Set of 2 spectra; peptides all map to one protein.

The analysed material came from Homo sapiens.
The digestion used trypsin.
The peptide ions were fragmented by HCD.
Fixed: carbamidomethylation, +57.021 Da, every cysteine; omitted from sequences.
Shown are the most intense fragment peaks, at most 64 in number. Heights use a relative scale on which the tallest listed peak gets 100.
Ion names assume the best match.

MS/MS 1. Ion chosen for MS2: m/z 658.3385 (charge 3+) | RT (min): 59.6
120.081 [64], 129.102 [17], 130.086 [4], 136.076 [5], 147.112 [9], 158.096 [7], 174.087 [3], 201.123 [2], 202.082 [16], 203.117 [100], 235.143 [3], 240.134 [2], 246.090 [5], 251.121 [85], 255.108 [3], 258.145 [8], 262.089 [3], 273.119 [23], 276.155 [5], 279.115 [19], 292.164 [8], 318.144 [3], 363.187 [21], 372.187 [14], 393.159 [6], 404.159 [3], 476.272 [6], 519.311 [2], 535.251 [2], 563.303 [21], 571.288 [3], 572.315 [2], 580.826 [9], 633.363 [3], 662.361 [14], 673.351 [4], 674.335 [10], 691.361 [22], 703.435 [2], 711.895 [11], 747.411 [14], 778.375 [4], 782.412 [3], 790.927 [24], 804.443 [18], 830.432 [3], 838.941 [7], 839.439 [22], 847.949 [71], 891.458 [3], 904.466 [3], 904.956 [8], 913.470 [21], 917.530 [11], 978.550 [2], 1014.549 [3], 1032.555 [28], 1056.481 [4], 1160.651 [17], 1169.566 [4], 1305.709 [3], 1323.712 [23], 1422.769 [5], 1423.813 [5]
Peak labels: 147.112 -> y1+ | 276.155 -> y2+ | 363.187 -> y3+ | 476.272 -> y4+ | 563.303 -> y5+ | 691.361 -> y6+ | 804.443 -> y7+ | 917.530 -> y8+ | 1032.555 -> y9+ | 1160.651 -> y10+ | 580.826 -> y10++ | 1323.712 -> y11+ | 662.361 -> y11++ | 1422.769 -> y12+ | 711.895 -> y12++ | 747.411 -> y13++ | 790.927 -> y14++ | 847.949 -> y15++ | 913.470 -> y16++ | 279.115 -> b2+ | 393.159 -> b3+ | 1056.481 -> b9+ | 1169.566 -> b10+ | 129.102 -> y1-H2O+ | 130.086 -> y1-NH3+ | 258.145 -> y2-H2O+ | 673.351 -> y6-H2O+ | 674.335 -> y6-NH3+ | 1014.549 -> y9-H2O+ | 572.315 -> y10-NH3++ | 1305.709 -> y11-H2O+ | 782.412 -> y14-NH3++ | 838.941 -> y15-H2O++ | 839.439 -> y15-NH3++ | 904.466 -> y16-H2O++ | 251.121 -> a2+ | 174.087 -> int. NS-CO | 201.123 -> int. SL | 202.082 -> int. NS | 246.090 -> int. MN | 255.108 -> int. NSA-H2O | 273.119 -> int. NSA | 292.164 -> int. YK | 372.187 -> int. NSAV | 404.159 -> int. MNSA | 120.081 -> Imm-F | 136.076 -> Imm-Y
Assignment: FMNSAVYKDLLQSLSEK
Probability: 99%
Close rivals: none in contention

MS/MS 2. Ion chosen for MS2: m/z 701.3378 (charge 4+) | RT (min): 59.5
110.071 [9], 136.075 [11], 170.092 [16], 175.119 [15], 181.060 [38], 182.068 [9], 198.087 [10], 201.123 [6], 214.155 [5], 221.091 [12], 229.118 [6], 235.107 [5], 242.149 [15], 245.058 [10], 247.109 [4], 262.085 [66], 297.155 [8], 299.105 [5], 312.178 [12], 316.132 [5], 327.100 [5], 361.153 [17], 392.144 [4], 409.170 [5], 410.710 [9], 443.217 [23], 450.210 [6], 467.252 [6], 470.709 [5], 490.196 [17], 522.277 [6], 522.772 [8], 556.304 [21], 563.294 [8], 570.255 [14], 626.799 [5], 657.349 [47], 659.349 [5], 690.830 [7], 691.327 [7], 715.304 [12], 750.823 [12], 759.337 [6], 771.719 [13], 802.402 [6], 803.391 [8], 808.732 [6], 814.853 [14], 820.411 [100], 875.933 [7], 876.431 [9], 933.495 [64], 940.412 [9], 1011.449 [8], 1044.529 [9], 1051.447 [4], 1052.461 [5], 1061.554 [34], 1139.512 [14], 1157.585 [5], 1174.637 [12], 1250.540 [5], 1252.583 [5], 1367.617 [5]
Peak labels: 175.119 -> y1+ | 312.178 -> y2+ | 443.217 -> y3+ | 556.304 -> y4+ | 657.349 -> y5+ | 820.411 -> y6+ | 410.710 -> y6++ | 933.495 -> y7+ | 467.252 -> y7++ | 1061.554 -> y8+ | 1174.637 -> y9+ | 802.402 -> y13++ | 875.933 -> y14++ | 771.719 -> y19+++ | 262.085 -> b2+ | 361.153 -> b3+ | 490.196 -> b4+ | 715.304 -> b12++ | 750.823 -> b13++ | 814.853 -> b14++ | 803.391 -> y6-NH3+ | 1044.529 -> y8-NH3+ | 522.277 -> y8-H2O++ | 522.772 -> y8-NH3++ | 198.087 -> b2-CH4SO+ | 245.058 -> b2-NH3+ | 297.155 -> b3-CH4SO+ | 201.123 -> int. VE-CO | 214.155 -> int. QL-CO | 229.118 -> int. VE | 242.149 -> int. QL | 247.109 -> int. M(ox)V | 450.210 -> int. PSQH | 563.294 -> int. PSQHI | 110.071 -> Imm-H | 136.075 -> Imm-Y | 876.431 -> y14++ M+1
Assignment: NM(ox)VEPSQHIFDDAQLQIYTLMHR
Probability: 99%
Close rivals: none in contention

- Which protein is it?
  Regulator of G-protein signaling 20 (RGS20, O76081).

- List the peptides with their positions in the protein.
  NMVEPSQHIFDDAQLQIYTLMHR (340-362), FMNSAVYKDLLQSLSEK (368-384).

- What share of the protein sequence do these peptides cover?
  A total of 40 of 388 residues (10%).